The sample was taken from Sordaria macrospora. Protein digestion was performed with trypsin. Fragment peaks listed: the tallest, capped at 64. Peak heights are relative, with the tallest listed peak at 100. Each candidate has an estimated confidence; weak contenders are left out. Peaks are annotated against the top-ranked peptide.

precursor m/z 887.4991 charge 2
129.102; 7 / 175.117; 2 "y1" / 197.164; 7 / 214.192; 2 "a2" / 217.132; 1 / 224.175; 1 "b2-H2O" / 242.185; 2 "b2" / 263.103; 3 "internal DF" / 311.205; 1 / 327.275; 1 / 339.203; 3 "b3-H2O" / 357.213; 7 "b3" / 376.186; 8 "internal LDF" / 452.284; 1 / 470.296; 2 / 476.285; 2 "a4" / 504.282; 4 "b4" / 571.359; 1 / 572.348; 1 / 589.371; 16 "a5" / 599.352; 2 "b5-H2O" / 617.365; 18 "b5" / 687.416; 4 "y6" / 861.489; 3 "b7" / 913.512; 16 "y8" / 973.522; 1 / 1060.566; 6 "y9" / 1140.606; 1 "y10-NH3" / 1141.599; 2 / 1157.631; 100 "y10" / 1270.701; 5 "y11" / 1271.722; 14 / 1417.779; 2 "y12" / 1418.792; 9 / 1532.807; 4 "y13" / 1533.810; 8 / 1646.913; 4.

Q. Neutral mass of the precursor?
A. By the relation M = (m/z − 1.00728) × 2, M is 1772.984 Da.

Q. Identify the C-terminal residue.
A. R = arginine.

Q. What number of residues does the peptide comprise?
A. 15 residues in total.

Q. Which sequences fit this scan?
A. KLDFLPFPELTQAVR
How sure: confident, 99%

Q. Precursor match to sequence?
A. Theory gives m/z 887.4985; the error is then +0.6 ppm.

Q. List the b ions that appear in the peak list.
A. b2, b3, b4, b5 and b7.

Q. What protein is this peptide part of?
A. Carbonic anhydrase (SMACR_03179, A0A8S9A483), residues 126 to 140 (not unique: other genes encoding it, 1).

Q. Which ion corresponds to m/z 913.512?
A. The signal at m/z 913.512 is annotated y8: the last 8 residues (PELTQAVR), charge 1+.